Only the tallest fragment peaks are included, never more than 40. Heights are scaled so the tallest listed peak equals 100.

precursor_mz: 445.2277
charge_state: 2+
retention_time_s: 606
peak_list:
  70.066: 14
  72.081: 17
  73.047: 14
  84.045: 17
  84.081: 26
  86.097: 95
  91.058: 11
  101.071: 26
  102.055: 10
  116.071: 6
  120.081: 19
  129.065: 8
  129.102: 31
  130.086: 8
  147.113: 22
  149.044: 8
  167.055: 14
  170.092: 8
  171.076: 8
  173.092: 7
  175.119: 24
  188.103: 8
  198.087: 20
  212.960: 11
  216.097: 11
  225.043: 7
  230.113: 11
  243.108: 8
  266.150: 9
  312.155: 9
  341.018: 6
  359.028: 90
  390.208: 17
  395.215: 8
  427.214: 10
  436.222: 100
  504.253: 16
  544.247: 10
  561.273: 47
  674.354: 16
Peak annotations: p-H2O++ = 436.222 | imm. L/I = 86.097 | y5 = 561.273 | a1 = 101.071 | y1 = 175.119 | b2-H2O = 198.087 | y3 = 390.208 | imm. Q-NH3 = 84.045 | y4 = 504.253 | y6 = 674.354 | b2 = 216.097 | y5-NH3 = 544.247 | b3-NH3 = 312.155 | a2 = 188.103
First choice: QSLGNSQR
Probability correct: 0.99
Alternative assignments: none found
Mods: none; Elemental formula: C34H60N14O14; Calculated mass: 888.4413 Da; Mass error: -0.6 ppm; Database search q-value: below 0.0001; From protein: Family with sequence similarity 91 member A1 (FAM91A1, A0AAA9TVP9); Location: 24-31; Observed mass: 888.441 Da

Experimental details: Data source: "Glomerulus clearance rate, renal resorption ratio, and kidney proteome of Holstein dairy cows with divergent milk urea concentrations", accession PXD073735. Source organism: Bos taurus. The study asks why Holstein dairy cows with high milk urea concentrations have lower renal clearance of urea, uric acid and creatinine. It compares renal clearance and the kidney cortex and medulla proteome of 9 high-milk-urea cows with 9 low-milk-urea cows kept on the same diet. Recorded for this sample: strain: German Holstein; material: kidney cortex and medulla; medium: total mixed ration, 15% crude protein. The protease used was trypsin. The experiment used Q Exactive HF as its mass spectrometer.